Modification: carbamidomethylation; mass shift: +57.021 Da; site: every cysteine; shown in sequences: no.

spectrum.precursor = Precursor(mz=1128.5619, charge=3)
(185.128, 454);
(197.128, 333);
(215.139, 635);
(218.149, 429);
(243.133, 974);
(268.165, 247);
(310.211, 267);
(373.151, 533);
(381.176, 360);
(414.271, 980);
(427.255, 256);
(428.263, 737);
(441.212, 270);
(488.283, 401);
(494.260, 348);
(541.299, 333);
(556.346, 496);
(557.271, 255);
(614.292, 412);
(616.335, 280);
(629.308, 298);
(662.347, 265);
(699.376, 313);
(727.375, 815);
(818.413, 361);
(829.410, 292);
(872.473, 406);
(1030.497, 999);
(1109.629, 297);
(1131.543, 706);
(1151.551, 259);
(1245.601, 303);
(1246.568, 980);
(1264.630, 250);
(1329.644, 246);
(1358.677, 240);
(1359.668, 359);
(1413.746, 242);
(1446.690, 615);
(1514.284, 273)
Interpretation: AWDLAGLPAPGPEITAYTLSLDTPDAMQAQAAK, 0.90
Mods: none; Chemical formula: C151H235N37O49S; Theoretical neutral mass: 3382.6755 Da; Backbone bonds with an ion: 13 of 32; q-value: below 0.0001; From protein: Dipeptide epimerase (SPO3606, Q5LMF7); Location: 102-134; Observed mass: 3382.664 Da
Assignments: 218.15 is y2, 488.28 is y5, 616.34 is y6, 818.41 is y8, 1030.50 is y10, 1131.54 is y11, 1246.57 is y12, 1359.67 is y13, 1446.69 is y14, 373.15 is b3, 557.27 is b5, 614.29 is b6, 727.38 is b7, 699.38 is a7, 185.13 is int. LA, 197.13 is int. IT-H2O, 215.14 is int. IT, 243.13 is int. EI, 268.17 is int. GLP, 381.18 is int. PGPE, 494.26 is int. PGPEI

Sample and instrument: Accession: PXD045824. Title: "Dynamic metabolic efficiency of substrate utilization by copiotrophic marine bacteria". Organisms in this study: Alteromonas macleodii and Ruegeria pomeroyi DSS-3. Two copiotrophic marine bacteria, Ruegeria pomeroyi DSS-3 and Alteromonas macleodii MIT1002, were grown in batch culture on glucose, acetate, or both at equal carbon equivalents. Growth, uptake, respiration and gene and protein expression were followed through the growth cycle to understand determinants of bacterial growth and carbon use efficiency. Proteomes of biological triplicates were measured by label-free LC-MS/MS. Sample details: strain: DSS-3; material: cells; medium: acetate. Digest: trypsin. Measurements were performed with Orbitrap Fusion as the instrument.